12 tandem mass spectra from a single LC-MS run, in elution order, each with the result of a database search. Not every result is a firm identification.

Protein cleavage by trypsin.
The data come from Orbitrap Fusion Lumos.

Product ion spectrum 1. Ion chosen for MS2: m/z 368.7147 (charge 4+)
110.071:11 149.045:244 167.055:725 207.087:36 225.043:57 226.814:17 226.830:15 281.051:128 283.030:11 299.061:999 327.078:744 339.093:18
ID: [+304.2071]-GK[+304.2071]NDHHR
How sure: 0.60
Other possibilities: none
Fragment ions:
110.071 11 immonium H
149.045 244 n/a
167.055 725 n/a
207.087 36 n/a
225.043 57 n/a
226.814 17 n/a
226.830 15 n/a
281.051 128 n/a
283.030 11 n/a
299.061 999 n/a
327.078 744 n/a
339.093 18 n/a

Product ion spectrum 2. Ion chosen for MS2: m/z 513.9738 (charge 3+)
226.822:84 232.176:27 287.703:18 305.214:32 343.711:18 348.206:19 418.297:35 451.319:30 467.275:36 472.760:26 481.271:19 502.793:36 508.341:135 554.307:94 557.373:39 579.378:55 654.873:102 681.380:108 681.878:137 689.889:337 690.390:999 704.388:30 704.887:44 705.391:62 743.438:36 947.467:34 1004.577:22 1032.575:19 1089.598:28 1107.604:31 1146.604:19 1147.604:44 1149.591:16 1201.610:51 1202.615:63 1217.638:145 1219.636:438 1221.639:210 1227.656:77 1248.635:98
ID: [+304.2071]-LREGNSAGK[+304.2071]
How sure: 0.90
Other possibilities: none
Fragment ions:
226.822 84 n/a
232.176 27 n/a
287.703 18 b2 2+
305.214 32 whole tag
343.711 18 b3-NH3 2+
348.206 19 n/a
418.297 35 b1
451.319 30 y1
467.275 36 n/a
472.760 26 b6-NH3 2+
481.271 19 b6 2+
502.793 36 n/a
508.341 135 y2
554.307 94 n/a
557.373 39 b2-NH3
579.378 55 y3
654.873 102 n/a
681.380 108 n/a
681.878 137 n/a
689.889 337 n/a
690.390 999 n/a
704.388 30 n/a
704.887 44 n/a
705.391 62 n/a
743.438 36 b4-NH3
947.467 34 n/a
1004.577 22 a7
1032.575 19 b7
1089.598 28 b8
1107.604 31 n/a
1146.604 19 n/a
1147.604 44 n/a
1149.591 16 n/a
1201.610 51 n/a
1202.615 63 n/a
1217.638 145 n/a
1219.636 438 n/a
1221.639 210 n/a
1227.656 77 n/a
1248.635 98 n/a

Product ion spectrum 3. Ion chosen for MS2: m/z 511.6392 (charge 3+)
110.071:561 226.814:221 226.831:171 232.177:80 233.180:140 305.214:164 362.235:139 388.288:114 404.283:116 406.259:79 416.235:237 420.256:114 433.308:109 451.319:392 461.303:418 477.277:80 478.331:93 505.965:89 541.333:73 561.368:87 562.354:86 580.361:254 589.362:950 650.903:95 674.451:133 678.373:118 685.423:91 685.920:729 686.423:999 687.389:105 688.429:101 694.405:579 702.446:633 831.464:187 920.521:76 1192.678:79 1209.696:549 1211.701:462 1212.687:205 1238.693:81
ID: [+304.2071]-GVQLHNEK[+304.2071]
How sure: 0.99
Other possibilities: none
Fragment ions:
110.071 561 immonium H
226.814 221 n/a
226.831 171 n/a
232.177 80 n/a
233.180 140 n/a
305.214 164 whole tag
362.235 139 b1
388.288 114 n/a
404.283 116 n/a
406.259 79 n/a
416.235 237 y4 2+
420.256 114 b5 2+
433.308 109 a2
451.319 392 y1
461.303 418 b2
477.277 80 b6 2+
478.331 93 n/a
505.965 89 precursor-NH3 3+
541.333 73 n/a
561.368 87 a3
562.354 86 y2-H2O
580.361 254 y2
589.362 950 b3
650.903 95 n/a
674.451 133 a4
678.373 118 n/a
685.423 91 b4-NH3
685.920 729 n/a
686.423 999 n/a
687.389 105 n/a
688.429 101 n/a
694.405 579 y3
702.446 633 b4
831.464 187 y4
920.521 76 n/a
1192.678 79 n/a
1209.696 549 n/a
1211.701 462 n/a
1212.687 205 n/a
1238.693 81 n/a

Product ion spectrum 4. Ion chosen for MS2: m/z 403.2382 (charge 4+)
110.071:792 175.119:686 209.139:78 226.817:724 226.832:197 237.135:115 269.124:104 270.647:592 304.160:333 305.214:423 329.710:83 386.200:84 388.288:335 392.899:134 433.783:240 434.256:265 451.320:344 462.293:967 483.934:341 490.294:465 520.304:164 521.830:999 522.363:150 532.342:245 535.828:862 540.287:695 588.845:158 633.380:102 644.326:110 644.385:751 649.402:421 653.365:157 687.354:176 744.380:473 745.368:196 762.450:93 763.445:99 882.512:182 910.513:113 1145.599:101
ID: [+304.2071]-EK[+304.2071]GFHVER
How sure: 0.99
Other possibilities: none
Fragment ions:
110.071 792 immonium H
175.119 686 y1
209.139 78 internal HV-CO
226.817 724 n/a
226.832 197 n/a
237.135 115 internal HV
269.124 104 n/a
270.647 592 y4 2+
304.160 333 y2
305.214 423 whole tag
329.710 83 n/a
386.200 84 y3-NH3
388.288 335 n/a
392.899 134 y7 3+
433.783 240 b2 2+
434.256 265 b1
451.320 344 n/a
462.293 967 b3 2+
483.934 341 n/a
490.294 465 n/a
520.304 164 n/a
521.830 999 n/a
522.363 150 n/a
532.342 245 n/a
535.828 862 b4 2+
540.287 695 y4
588.845 158 y7 2+
633.380 102 n/a
644.326 110 n/a
644.385 751 n/a
649.402 421 n/a
653.365 157 n/a
687.354 176 y5
744.380 473 y6
745.368 196 n/a
762.450 93 n/a
763.445 99 n/a
882.512 182 n/a
910.513 113 n/a
1145.599 101 n/a

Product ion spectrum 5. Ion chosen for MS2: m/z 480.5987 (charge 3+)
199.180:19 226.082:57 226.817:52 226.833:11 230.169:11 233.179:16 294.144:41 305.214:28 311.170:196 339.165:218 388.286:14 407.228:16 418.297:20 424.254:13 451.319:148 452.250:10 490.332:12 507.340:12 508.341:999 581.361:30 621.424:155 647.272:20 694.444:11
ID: [+304.2071]-IYLVDQNDR
How sure: 0.90
Other possibilities: none
Fragment ions:
199.180 19 n/a
226.082 57 n/a
226.817 52 n/a
226.833 11 n/a
230.169 11 n/a
233.179 16 n/a
294.144 41 n/a
305.214 28 whole tag
311.170 196 n/a
339.165 218 n/a
388.286 14 n/a
407.228 16 n/a
418.297 20 b1
424.254 13 n/a
451.319 148 n/a
452.250 10 n/a
490.332 12 n/a
507.340 12 n/a
508.341 999 n/a
581.361 30 b2
621.424 155 n/a
647.272 20 y5
694.444 11 b3

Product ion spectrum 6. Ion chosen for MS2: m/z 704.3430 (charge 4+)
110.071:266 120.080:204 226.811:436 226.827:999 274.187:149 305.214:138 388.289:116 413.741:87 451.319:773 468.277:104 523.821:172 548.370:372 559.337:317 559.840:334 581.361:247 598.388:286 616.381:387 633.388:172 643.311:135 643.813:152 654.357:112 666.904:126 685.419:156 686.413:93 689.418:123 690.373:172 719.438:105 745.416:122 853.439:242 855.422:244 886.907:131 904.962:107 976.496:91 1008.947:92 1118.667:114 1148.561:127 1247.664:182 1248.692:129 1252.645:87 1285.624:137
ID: [+304.2071]-YLYSMGEHPSTSDQDNSFK[+304.2071]
How sure: 0.90
Other possibilities: none
Fragment ions:
110.071 266 immonium H
120.080 204 immonium F
226.811 436 n/a
226.827 999 n/a
274.187 149 n/a
305.214 138 whole tag
388.289 116 n/a
413.741 87 n/a
451.319 773 y1
468.277 104 b1
523.821 172 n/a
548.370 372 n/a
559.337 317 n/a
559.840 334 n/a
581.361 247 b2
598.388 286 y2
616.381 387 n/a
633.388 172 n/a
643.311 135 b8 2+
643.813 152 b8 2+ 13C
654.357 112 n/a
666.904 126 n/a
685.419 156 y3
686.413 93 n/a
689.418 123 n/a
690.373 172 n/a
719.438 105 n/a
745.416 122 n/a
853.439 242 n/a
855.422 244 n/a
886.907 131 b13 2+
904.962 107 n/a
976.496 91 n/a
1008.947 92 n/a
1118.667 114 n/a
1148.561 127 b7
1247.664 182 n/a
1248.692 129 n/a
1252.645 87 n/a
1285.624 137 b8

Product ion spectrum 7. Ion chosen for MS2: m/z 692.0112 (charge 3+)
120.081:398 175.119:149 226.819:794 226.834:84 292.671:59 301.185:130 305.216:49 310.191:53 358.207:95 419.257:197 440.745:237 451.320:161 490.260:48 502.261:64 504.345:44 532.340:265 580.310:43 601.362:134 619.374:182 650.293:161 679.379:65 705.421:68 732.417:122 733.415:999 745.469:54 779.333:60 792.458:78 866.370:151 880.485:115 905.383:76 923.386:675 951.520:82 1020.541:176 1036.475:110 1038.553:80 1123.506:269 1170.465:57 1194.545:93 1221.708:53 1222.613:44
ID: [+304.2071]-NLSNFASLGSEC[+57.0215]TVDR
How sure: 0.99
Other possibilities: none
Fragment ions:
120.081 398 immonium F
175.119 149 y1
226.819 794 n/a
226.834 84 n/a
292.671 59 n/a
301.185 130 n/a
305.216 49 whole tag
310.191 53 n/a
358.207 95 n/a
419.257 197 b1
440.745 237 n/a
451.320 161 n/a
490.260 48 y4
502.261 64 n/a
504.345 44 a2
532.340 265 b2
580.310 43 n/a
601.362 134 b3-H2O
619.374 182 b3
650.293 161 y5
679.379 65 n/a
705.421 68 a4
732.417 122 n/a
733.415 999 b4
745.469 54 n/a
779.333 60 y6
792.458 78 n/a
866.370 151 y7
880.485 115 b5
905.383 76 y8-H2O
923.386 675 y8
951.520 82 b6
1020.541 176 b7-H2O
1036.475 110 y9
1038.553 80 b7
1123.506 269 y10
1170.465 57 n/a
1194.545 93 y11
1221.708 53 n/a
1222.613 44 n/a

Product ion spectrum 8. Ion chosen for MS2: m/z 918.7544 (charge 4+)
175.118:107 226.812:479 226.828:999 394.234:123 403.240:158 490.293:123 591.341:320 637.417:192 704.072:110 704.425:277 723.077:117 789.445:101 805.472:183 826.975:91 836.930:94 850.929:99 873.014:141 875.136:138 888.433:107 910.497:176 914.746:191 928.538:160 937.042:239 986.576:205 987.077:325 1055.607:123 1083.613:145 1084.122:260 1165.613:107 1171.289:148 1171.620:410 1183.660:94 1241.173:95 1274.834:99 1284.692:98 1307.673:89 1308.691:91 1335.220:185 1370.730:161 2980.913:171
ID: [+304.2071]-GQTLTQATSDAQGHVQLENDK[+304.2071]NAALLLAR
How sure: 0.90
Other possibilities: none
Fragment ions:
175.118 107 y1
226.812 479 n/a
226.828 999 n/a
394.234 123 n/a
403.240 158 n/a
490.293 123 b2
591.341 320 b3
637.417 192 y9 2+
704.072 110 n/a
704.425 277 b4
723.077 117 n/a
789.445 101 n/a
805.472 183 b5
826.975 91 n/a
836.930 94 n/a
850.929 99 b14 2+
873.014 141 y13 2+
875.136 138 n/a
888.433 107 n/a
910.497 176 n/a
914.746 191 n/a
928.538 160 y14-NH3 2+
937.042 239 y14 2+
986.576 205 y15 2+
987.077 325 y15 2+ 13C
1055.607 123 n/a
1083.613 145 y17 2+
1084.122 260 y17 2+ 13C
1165.613 107 n/a
1171.289 148 n/a
1171.620 410 n/a
1183.660 94 n/a
1241.173 95 n/a
1274.834 99 n/a
1284.692 98 n/a
1307.673 89 b10
1308.691 91 n/a
1335.220 185 n/a
1370.730 161 n/a
2980.913 171 n/a

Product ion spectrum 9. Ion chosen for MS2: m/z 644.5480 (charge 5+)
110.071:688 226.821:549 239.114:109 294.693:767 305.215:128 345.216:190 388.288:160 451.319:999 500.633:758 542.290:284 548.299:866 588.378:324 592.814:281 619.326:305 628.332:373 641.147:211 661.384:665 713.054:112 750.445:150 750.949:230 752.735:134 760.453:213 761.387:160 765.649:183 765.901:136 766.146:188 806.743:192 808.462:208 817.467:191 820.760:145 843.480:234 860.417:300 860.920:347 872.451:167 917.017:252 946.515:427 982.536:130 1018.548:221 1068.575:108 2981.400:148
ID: [+304.2071]-AGDIVGEHTAMFADIGERLEITHK[+304.2071]
How sure: 0.65
Other possibilities: [+304.2071]-AGDIVGEHTAMFADIGERIEITHK[+304.2071] (0.35)
Fragment ions under the best match:
110.071 688 immonium H
226.821 549 n/a
239.114 109 internal HT
294.693 767 y2 2+
305.215 128 whole tag
345.216 190 y3 2+
388.288 160 n/a
451.319 999 y1
500.633 758 y10 3+
542.290 284 b8 2+
548.299 866 b3
588.378 324 y2
592.814 281 b9 2+
619.326 305 b10-H2O 2+
628.332 373 b10 2+
641.147 211 precursor-NH3 5+
661.384 665 b4
713.054 112 n/a
750.445 150 y10 2+
750.949 230 y10 2+ 13C
752.735 134 n/a
760.453 213 b5
761.387 160 n/a
765.649 183 n/a
765.901 136 n/a
766.146 188 n/a
806.743 192 n/a
808.462 208 n/a
817.467 191 b6
820.760 145 n/a
843.480 234 y12 2+
860.417 300 b14 2+
860.920 347 b14 2+ 13C
872.451 167 n/a
917.017 252 y13 2+
946.515 427 b7
982.536 130 y14 2+
1018.548 221 n/a
1068.575 108 y16 2+
2981.400 148 n/a

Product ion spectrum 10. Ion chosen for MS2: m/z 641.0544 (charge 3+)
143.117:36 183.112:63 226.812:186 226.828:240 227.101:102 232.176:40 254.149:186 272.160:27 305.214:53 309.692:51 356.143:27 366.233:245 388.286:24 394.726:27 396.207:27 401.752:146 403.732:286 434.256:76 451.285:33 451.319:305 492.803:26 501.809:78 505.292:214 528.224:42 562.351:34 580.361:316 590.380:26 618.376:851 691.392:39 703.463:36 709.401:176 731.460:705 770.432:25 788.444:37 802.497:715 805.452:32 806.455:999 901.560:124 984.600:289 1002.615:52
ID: [+304.2071]-EALLAVTIPEEK[+304.2071]
How sure: 0.99
Other possibilities: none
Fragment ions:
143.117 36 n/a
183.112 63 n/a
226.812 186 n/a
226.828 240 n/a
227.101 102 internal PE
232.176 40 n/a
254.149 186 internal AVT-H2O
272.160 27 internal AVT
305.214 53 whole tag
309.692 51 n/a
356.143 27 internal PEE
366.233 245 n/a
388.286 24 n/a
394.726 27 y4-H2O 2+
396.207 27 n/a
401.752 146 n/a
403.732 286 y4 2+
434.256 76 b1
451.285 33 n/a
451.319 305 y1
492.803 26 n/a
501.809 78 n/a
505.292 214 b2
528.224 42 n/a
562.351 34 y2-H2O
580.361 316 y2
590.380 26 a3
618.376 851 b3
691.392 39 y3-H2O
703.463 36 a4
709.401 176 y3
731.460 705 b4
770.432 25 n/a
788.444 37 y4-H2O
802.497 715 b5
805.452 32 n/a
806.455 999 y4
901.560 124 b6
984.600 289 b7-H2O
1002.615 52 b7

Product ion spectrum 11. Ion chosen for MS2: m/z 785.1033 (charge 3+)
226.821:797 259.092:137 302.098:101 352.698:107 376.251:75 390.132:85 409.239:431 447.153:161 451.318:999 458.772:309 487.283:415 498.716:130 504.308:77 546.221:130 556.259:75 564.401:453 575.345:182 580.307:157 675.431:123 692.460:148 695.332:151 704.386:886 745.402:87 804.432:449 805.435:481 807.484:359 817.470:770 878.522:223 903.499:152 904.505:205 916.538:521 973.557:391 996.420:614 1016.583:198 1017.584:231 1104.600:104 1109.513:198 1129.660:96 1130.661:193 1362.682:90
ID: [+304.2071]-AAGAELVGMEDLAEQIK[+304.2071]
How sure: 0.99
Other possibilities: none
Fragment ions:
226.821 797 n/a
259.092 137 n/a
302.098 101 n/a
352.698 107 n/a
376.251 75 b1
390.132 85 n/a
409.239 431 n/a
447.153 161 n/a
451.318 999 y1
458.772 309 n/a
487.283 415 n/a
498.716 130 n/a
504.308 77 b3
546.221 130 n/a
556.259 75 n/a
564.401 453 y2
575.345 182 b4
580.307 157 n/a
675.431 123 y3-NH3
692.460 148 y3
695.332 151 n/a
704.386 886 b5
745.402 87 n/a
804.432 449 n/a
805.435 481 n/a
807.484 359 n/a
817.470 770 b6
878.522 223 n/a
903.499 152 n/a
904.505 205 n/a
916.538 521 b7
973.557 391 b8
996.420 614 n/a
1016.583 198 n/a
1017.584 231 n/a
1104.600 104 b9
1109.513 198 n/a
1129.660 96 n/a
1130.661 193 n/a
1362.682 90 n/a
Probably co-isolated: [+304.2071]-SGMDGEDLILIVPQGTVFR, charge 3, m/z 784.42; its peaks: b3 580.31, b4 695.33, y7 804.43, y8 903.50, b7 996.42, y9 1016.58, y10 1129.66

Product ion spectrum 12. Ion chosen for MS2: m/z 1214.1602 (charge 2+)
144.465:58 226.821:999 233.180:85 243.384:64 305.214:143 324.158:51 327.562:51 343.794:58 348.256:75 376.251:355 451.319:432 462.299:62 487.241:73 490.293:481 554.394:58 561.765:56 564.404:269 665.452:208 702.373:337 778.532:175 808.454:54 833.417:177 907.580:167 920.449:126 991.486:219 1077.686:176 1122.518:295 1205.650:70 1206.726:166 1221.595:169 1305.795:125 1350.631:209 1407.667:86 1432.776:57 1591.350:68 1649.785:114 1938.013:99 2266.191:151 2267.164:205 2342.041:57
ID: [+304.2071]-ANPDMSAMVEGIELTLK[+304.2071]
How sure: 0.98
Other possibilities: none
Fragment ions:
144.465 58 n/a
226.821 999 n/a
233.180 85 n/a
243.384 64 n/a
305.214 143 whole tag
324.158 51 n/a
327.562 51 n/a
343.794 58 n/a
348.256 75 a1
376.251 355 b1
451.319 432 y1
462.299 62 a2
487.241 73 n/a
490.293 481 b2
554.394 58 n/a
561.765 56 n/a
564.404 269 y2
665.452 208 y3
702.373 337 b4
778.532 175 y4
808.454 54 n/a
833.417 177 b5
907.580 167 y5
920.449 126 b6
991.486 219 b7
1077.686 176 y7
1122.518 295 b8
1205.650 70 precursor-NH3 2+
1206.726 166 y8
1221.595 169 b9
1305.795 125 y9
1350.631 209 b10
1407.667 86 b11
1432.776 57 n/a
1591.350 68 n/a
1649.785 114 b13
1938.013 99 y15
2266.191 151 n/a
2267.164 205 n/a
2342.041 57 n/a